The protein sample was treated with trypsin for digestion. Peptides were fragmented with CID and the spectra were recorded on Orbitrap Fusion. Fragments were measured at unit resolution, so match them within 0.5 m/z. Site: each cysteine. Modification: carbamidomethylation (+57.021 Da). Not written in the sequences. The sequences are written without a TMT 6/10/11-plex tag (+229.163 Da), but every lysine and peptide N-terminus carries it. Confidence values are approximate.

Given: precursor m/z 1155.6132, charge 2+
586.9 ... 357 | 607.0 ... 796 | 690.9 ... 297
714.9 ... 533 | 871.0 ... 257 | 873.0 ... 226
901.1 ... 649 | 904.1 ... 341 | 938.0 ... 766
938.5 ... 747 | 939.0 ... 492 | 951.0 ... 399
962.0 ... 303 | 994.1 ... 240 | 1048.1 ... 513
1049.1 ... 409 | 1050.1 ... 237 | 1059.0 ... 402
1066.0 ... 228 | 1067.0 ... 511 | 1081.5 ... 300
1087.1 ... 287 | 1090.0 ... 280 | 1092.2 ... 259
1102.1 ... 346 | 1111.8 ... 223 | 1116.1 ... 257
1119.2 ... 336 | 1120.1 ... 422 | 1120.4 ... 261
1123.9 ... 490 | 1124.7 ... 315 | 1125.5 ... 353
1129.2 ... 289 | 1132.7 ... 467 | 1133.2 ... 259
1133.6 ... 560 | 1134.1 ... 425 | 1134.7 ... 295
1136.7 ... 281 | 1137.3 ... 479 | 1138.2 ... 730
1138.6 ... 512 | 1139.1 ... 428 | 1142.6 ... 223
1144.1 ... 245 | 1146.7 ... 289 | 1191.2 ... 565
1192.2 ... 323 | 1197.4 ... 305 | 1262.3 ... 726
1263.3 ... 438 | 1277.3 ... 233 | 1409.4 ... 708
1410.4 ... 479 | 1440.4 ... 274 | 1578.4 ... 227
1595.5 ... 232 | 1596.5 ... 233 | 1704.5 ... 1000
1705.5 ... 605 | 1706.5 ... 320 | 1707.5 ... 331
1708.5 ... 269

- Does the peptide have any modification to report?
  No, none.

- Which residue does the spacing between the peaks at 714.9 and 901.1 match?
  The difference is 186.2, which corresponds to tryptophan (W), residue mass 186.1.

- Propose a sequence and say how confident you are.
  #1 EVEQWFATQTEELNK, fairly high, 85%

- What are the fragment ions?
  y6 at 962.0, y8 +TQ at 1191.2, y9 +A at 1262.3, y10 +F at 1409.4, y11 +W at 1595.5, b3 +EVE at 586.9, b4 +Q at 714.9, b5 +W at 901.1, b6 +F at 1048.1, b7 +A at 1119.2, b11 at 1578.4, b6 isotope at 1049.1, y8 isotope at 1192.2, y9 isotope at 1263.3, y10 isotope at 1410.4, y11 isotope at 1596.5

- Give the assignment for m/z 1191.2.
  m/z: 1191.2 | Ion: y8 | Description: the last 8 residues (TQTEELNK), charge 1+

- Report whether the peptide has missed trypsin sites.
  No missed sites.

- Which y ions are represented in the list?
  y6, y8, y9, y10 and y11.